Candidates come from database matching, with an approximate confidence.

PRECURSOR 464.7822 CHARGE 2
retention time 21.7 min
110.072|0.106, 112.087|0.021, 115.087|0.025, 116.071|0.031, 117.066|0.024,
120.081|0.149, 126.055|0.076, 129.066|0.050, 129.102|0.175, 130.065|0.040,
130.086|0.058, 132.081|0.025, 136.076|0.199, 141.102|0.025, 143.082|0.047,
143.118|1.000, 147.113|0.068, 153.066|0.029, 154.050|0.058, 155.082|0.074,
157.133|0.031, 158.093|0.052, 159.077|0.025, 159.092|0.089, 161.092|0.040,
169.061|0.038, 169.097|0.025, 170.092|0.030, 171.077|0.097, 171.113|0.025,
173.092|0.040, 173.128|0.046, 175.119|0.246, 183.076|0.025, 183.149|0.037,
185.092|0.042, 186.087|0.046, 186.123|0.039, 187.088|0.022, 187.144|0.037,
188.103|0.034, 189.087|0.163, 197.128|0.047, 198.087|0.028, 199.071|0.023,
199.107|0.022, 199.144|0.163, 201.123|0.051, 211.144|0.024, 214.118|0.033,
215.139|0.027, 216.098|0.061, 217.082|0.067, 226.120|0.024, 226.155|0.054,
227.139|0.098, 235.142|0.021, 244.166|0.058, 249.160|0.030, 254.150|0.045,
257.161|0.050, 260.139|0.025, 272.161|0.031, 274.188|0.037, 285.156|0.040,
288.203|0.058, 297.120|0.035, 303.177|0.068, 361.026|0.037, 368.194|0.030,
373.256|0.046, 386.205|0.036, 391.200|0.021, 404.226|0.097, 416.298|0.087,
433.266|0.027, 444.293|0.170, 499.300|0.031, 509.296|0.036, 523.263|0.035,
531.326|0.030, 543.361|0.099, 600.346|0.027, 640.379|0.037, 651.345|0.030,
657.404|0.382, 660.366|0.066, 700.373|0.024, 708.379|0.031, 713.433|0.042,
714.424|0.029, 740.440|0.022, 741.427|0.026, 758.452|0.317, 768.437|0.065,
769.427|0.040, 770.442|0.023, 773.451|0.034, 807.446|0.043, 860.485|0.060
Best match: [Carbamidomethyl]-LTNVAVVR
Assignment confidence: 0.85
Mods: carbamidomethylation on the N-terminus; Chemical formula: C40H73N13O12; Calculated mass: 927.5502 Da; Precursor mass error: -0.3 ppm; Matched intensity: 41%; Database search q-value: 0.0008; Protein: Ribosome maturation protein SBDS (SBDS, Q9Y3A5); Taxon: Homo sapiens; Observed mass: 927.550 Da; Order not fixed by the main ion series: none
Fragment assignments: {"175.119": "y1 +R", "274.188": "y2 +V", "373.256": "y3 +V", "444.293": "y4 +A", "543.361": "y5 +V", "657.404": "y6 +N", "758.452": "y7 +T", "171.113": "b1 +[Carbamidomethyl]-L", "272.161": "b2 +T", "386.205": "b3 +N", "158.093": "y1-NH3", "257.161": "y2-NH3", "640.379": "y6-NH3", "740.440": "y7-H2O", "741.427": "y7-NH3", "254.150": "b2-H2O", "368.194": "b3-H2O", "143.118": "a1", "244.166": "a2", "285.156": "int NVA", "112.087": "Imm-R-NH3"}

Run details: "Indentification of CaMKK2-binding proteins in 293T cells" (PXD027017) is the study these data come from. The biological source of the sample is Homo sapiens. Sample conditions: strain: HEK293T; material: cells; genotype: Flag empty vector; treatment: pull-down control (Flag empty vector); extract: anti-Flag immunoprecipitate. The digesting enzyme was trypsin. These are HCD spectra acquired on Q Exactive.